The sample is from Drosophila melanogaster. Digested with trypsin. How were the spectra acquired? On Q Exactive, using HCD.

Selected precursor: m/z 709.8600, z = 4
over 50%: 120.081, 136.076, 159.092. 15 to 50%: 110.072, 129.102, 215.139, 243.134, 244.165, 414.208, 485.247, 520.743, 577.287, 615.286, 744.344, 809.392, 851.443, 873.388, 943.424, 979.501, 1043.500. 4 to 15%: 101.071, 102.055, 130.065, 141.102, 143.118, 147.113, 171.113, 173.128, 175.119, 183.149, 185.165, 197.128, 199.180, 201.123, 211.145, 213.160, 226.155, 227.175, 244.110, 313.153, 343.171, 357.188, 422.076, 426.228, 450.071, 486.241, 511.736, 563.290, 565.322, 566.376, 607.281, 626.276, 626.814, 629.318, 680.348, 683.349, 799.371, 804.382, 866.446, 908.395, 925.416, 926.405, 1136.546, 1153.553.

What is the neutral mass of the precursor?
Taking the proton mass 1.00728 off the m/z and then multiplying by 4 gives 2835.411 Da.

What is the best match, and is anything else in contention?
QGDHFTLSGPLVLEIWGIEN[+0.9840]AHVM[+15.9949]R [90%]; alternatively QGDHFTLSGPLVLEIWGIEN[+0.9840]AH[+15.9949]VMR [5%]

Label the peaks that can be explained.
a1 at 101.071; imm(E) at 102.055; imm(H) at 110.072; imm(F) at 120.081; int(GI-CO) at 143.118; imm(W) at 159.092; int(GI) at 171.113; int(LS-CO) at 173.128; y1 at 175.119; int(PL-CO) at 183.149; int(LV-CO) at 185.165; int(TL-H2O) at 197.128; int(LS) at 201.123; int(PL) at 211.145; int(LV) at 213.160; int(TL) at 215.139; int(LE) at 243.134; int(WG) at 244.110; b10-H2O++ at 511.736; b10++ at 520.743; y5-CH4SO at 565.322; b11++ at 577.287; y10++ at 615.286; b12++ at 626.814; y5 at 629.318; y6-CH4SO at 680.348; y6 at 744.344; b7 at 799.371; y7-CH4SO at 809.392; y7 at 873.388; b9-H2O at 925.416; b9-NH3 at 926.405; b9 at 943.424; y9 at 1043.500; b11-NH3 at 1136.546; b11 at 1153.553

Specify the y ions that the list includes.
y1, y5, y6, y7, y9 and y10.